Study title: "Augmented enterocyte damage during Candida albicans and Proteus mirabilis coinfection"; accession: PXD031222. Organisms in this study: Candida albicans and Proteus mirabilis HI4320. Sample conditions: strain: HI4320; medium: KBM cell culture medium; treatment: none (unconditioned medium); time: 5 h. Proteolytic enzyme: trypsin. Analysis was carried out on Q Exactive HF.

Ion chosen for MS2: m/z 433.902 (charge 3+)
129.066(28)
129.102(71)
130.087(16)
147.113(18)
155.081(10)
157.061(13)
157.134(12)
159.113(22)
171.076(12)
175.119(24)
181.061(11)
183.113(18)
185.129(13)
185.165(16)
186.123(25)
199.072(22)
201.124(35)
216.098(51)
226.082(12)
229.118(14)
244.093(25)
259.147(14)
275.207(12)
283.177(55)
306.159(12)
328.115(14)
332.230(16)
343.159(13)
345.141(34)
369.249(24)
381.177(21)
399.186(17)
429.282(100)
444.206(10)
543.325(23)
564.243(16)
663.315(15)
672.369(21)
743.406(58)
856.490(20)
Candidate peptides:
#1 TNEVIAENPGKK (confidence 99%)
Mods: none
Calculated monoisotopic mass: 1298.6830 Da
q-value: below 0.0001
From protein: 6-phosphogluconate dehydrogenase, decarboxylating (gnd, B4ESZ4)
Residues: 39-50
Taxon: Proteus mirabilis
Neutral mass: 1298.684 Da
Order taken from the database: T1-N2
Identified fragments: 129.102 (y1-H2O) | 130.087 (y1-NH3) | 147.113 (y1) | 155.081 (int(PG)) | 157.134 (int(IA-CO)) | 185.129 (int(IA)) | 186.123 (int(GK)) | 199.072 (b2-NH3) | 201.124 (int(EV-CO)) | 216.098 (b2) | 226.082 (int(NE-H2O)) | 229.118 (int(EV)) | 244.093 (int(NE)) | 275.207 (y2) | 283.177 (int(PGK)) | 328.115 (b3-NH3) | 332.230 (y3) | 343.159 (int(NEV)) | 345.141 (b3) | 429.282 (y4) | 444.206 (b4) | 543.325 (y5) | 672.369 (y6) | 743.406 (y7) | 856.490 (y8)